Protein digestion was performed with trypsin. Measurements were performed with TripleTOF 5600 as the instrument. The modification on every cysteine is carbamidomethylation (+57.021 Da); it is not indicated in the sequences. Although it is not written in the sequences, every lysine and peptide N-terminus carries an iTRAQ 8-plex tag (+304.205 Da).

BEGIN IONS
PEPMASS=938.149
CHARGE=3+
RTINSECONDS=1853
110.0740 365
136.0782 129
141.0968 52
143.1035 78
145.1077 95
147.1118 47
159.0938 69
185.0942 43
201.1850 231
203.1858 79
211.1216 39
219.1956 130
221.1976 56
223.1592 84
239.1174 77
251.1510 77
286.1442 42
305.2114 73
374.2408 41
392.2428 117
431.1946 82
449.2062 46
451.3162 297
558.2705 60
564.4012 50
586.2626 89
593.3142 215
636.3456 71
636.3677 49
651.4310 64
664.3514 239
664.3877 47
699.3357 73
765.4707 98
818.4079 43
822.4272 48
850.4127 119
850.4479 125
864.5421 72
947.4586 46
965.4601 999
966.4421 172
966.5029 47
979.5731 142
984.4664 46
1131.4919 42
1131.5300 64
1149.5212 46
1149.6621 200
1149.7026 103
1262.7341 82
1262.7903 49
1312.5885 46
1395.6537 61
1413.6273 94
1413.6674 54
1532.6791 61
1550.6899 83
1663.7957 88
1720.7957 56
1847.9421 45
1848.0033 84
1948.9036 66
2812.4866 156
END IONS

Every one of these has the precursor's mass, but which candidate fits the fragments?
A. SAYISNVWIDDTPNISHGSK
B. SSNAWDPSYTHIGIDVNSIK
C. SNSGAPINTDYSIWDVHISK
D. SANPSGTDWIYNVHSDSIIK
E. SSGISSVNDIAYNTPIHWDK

B
A count of matched b and y ions gives 2 for A, 19 for B, 4 for C, 3 for D and 2 for E.

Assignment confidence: 99%
Assignments: 451.3162 (y1); 564.4012 (y2); 651.4310 (y3); 765.4707 (y4); 864.5421 (y5); 979.5731 (y6); 1149.6621 (y8); 1848.0033 (y14); 392.2428 (b1); 593.3142 (b3); 664.3514 (b4); 850.4479 (b5); 965.4601 (b6); 1312.5885 (b9); 1413.6674 (b10); 1550.6899 (b11); 1663.7957 (b12); 1720.7957 (b13); 1948.9036 (b15); 374.2408 (y4-H2O(2+)); 947.4586 (b6-H2O); 1131.5300 (b8-H2O); 1395.6537 (b10-H2O); 1532.6791 (b11-H2O); 966.4421 (b15-NH3(2+)); 251.1510 (int HI); 586.2626 (int PSYTH); 110.0740 (imm H); 136.0782 (imm Y); 159.0938 (imm W); 305.2114 (tag ion)